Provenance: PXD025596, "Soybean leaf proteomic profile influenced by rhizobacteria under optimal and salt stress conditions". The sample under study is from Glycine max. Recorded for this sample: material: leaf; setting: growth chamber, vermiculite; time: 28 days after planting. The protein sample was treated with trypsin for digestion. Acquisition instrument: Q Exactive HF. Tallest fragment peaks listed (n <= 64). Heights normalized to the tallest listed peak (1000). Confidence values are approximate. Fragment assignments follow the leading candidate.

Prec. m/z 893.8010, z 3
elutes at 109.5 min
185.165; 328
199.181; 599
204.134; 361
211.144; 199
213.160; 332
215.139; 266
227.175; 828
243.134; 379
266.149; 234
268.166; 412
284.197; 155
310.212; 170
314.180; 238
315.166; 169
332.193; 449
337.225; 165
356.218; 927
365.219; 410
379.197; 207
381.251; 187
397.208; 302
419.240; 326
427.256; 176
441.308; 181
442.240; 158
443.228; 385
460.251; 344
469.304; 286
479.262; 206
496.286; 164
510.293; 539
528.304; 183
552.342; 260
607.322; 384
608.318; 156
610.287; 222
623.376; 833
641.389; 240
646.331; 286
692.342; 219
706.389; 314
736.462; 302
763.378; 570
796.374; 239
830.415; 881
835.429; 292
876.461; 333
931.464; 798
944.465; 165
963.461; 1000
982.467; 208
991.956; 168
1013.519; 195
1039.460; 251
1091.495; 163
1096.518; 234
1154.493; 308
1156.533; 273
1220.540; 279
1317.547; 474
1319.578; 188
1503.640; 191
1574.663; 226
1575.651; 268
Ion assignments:
y2	204.134
y3	332.193
y4	460.251
y5	646.331
y7	830.415
y8	944.465
y9	1091.495
y10	1220.540
y17 2+	963.461
b2	227.175
b3	356.218
b4	469.304
b6	641.389
y3-H2O	314.180
y3-NH3	315.166
y4-H2O	442.240
y4-NH3	443.228
y10-CH4SO	1156.533
y17-CH4SO 2+	931.464
b6-H2O	623.376
b7-H2O	736.462
a2	199.181
a4	441.308
int(IP)	211.144
int(TI)	215.139
int(LE)	243.134
int(PPA)	266.149
int(PAV)	268.166
int(PPAV)	365.219
int(LEIA)	427.256
int(PPAVN)	479.262
int(PPAVNQ)	607.322
Rank 1: LLEIATIPPAVNQVEM(+15.99)NPSWQQGK, probability 99%
Modified residues: oxidation on M16
Theoretical neutral mass: 2678.3738 Da
Error: +2.8 ppm
Explained intensity: 60%
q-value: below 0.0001